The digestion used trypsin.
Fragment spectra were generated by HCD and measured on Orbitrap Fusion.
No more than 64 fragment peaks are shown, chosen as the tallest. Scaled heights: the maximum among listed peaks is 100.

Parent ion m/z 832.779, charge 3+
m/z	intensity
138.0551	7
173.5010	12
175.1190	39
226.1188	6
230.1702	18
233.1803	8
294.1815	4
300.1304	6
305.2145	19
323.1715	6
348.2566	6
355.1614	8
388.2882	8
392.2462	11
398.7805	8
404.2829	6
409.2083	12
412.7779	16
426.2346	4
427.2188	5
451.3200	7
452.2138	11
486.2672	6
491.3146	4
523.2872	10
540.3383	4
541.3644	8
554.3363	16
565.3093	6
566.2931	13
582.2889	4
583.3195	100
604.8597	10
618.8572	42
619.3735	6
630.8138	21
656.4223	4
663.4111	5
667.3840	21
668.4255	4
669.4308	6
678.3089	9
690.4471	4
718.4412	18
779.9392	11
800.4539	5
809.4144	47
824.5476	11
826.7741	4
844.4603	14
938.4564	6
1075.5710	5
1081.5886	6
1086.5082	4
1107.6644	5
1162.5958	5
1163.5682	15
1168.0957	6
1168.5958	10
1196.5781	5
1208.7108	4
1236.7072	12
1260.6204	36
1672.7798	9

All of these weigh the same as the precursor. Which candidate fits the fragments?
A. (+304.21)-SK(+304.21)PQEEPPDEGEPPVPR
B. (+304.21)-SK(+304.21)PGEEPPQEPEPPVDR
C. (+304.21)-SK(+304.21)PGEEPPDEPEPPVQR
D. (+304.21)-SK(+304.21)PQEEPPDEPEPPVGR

Answer: B
Ion types: b and y; matched: 5 for A, 20 for B, 14 for C and 5 for D.

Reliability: 99%
Fragment assignments:
175.1190 y1
486.2672 y4
583.3195 y5
809.4144 y7
938.4564 y8
1163.5682 y10
582.2889 y10++
1260.6204 y11
630.8138 y11++
1672.7798 y15
392.2462 b1
824.5476 b2
412.7779 b2++
1107.6644 b5
554.3363 b5++
1236.7072 b6
618.8572 b6++
667.3840 b7++
779.9392 b9++
844.4603 b10++
565.3093 y5-H2O
566.2931 y5-NH3
1208.7108 a6
826.7741 parent-H2O+++
226.1188 PQ internal
294.1815 PPV internal
323.1715 PPQ internal
355.1614 PQE internal
409.2083 PPVD internal
452.2138 EPPQ internal
678.3089 PPQEPE internal
305.2145 whole tag